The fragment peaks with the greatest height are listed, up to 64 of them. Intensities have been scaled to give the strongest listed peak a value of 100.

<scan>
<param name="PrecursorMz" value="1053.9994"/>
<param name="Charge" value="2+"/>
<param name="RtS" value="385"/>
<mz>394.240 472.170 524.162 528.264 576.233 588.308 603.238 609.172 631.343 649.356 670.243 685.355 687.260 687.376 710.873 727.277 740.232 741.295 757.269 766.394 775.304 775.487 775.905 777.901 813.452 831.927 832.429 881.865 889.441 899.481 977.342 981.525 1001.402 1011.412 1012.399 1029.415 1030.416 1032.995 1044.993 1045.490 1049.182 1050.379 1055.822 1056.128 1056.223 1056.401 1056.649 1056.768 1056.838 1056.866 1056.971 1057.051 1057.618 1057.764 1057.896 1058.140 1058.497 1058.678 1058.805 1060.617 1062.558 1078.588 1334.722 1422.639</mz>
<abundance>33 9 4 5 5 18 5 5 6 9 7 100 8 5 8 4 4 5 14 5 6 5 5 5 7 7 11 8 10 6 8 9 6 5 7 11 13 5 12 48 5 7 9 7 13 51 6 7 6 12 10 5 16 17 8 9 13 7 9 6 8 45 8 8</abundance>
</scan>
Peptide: NTNN[Deamidated]NQSPSAPPAKPPSTQR - possible; else NTNNNQ[Deamidated]SPSAPPAKPPSTQR - unlikely; else N[Deamidated]TNNNQSPSAPPAKPPSTQR - unlikely; else NTNNN[Deamidated]QSPSAPPAKPPSTQR - unlikely
Same sequence; the site is what is uncertain.
Labelled peaks for the leading candidate: 588.308 -> y5, 685.355 -> y6, 813.452 -> y7, 981.525 -> y9, 1078.588 -> y10, 710.873 -> y14(2+), 831.927 -> y16(2+), 889.441 -> y17(2+), 687.260 -> b6, 1029.415 -> b10, 1422.639 -> b14, 766.394 -> y15-NH3(2+), 670.243 -> b6-NH3, 757.269 -> b7-NH3, 1011.412 -> b10-H2O, 1012.399 -> b10-NH3, 1044.993 -> precursor-H2O(2+), 1045.490 -> precursor-NH3(2+), 394.240 -> internal PPAK, 832.429 -> y16(2+)+i, 1030.416 -> b10+i

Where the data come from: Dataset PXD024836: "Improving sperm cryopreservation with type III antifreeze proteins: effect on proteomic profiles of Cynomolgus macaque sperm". The sample: organism: Macaca fascicularis; material: sperm. Peptides were produced with trypsin as the protease. Tandem mass spectra were obtained on timsTOF Pro.